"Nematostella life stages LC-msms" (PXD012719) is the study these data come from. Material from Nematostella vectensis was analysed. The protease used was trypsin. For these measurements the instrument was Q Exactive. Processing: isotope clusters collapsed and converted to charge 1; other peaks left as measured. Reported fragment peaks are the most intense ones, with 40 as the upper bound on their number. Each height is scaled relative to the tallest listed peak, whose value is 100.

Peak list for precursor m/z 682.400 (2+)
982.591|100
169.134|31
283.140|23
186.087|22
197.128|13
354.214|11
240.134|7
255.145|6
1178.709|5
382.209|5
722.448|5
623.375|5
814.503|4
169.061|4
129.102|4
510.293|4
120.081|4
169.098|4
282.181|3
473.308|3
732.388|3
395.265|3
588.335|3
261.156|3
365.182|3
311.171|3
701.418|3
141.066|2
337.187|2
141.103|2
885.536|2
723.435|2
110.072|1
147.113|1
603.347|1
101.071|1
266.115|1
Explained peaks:
| m/z | ion |
|---|---|
| 147.113 | y1 +K |
| 261.156 | y2 +N |
| 473.308 | y4 +LV |
| 588.335 | y5 +D |
| 701.418 | y6 +L |
| 814.503 | y7 +L |
| 885.536 | y8 +A |
| 982.591 | y9 +P |
| 1178.709 | y11 +PV |
| 186.087 | b2 +AN |
| 283.140 | b3 +P |
| 382.209 | b4 +V |
| 129.102 | y1-H2O |
| 169.061 | b2-NH3 |
| 266.115 | b3-NH3 |
| 365.182 | b4-NH3 |
| 255.145 | a3 |
| 354.214 | a4 |
| 141.103 | internal-PA-CO |
| 169.098 | internal-PA |
| 169.134 | internal-PV-CO |
| 197.128 | internal-PV |
| 282.181 | internal-PAL |
| 311.171 | internal-NPV |
| 395.265 | internal-PALL |
| 510.293 | internal-PALLD |
| 623.375 | internal-PALLDL |
Ranking:
  ANPVPALLDLVNK: 99%
Modified residues: none | Chemical formula: C62H106N16O18 | Matched intensity: 90% | Bonds covered: 10 of 12 | Species: Nematostella vectensis | Residues the ladder does not order: A1-N2, L10-V11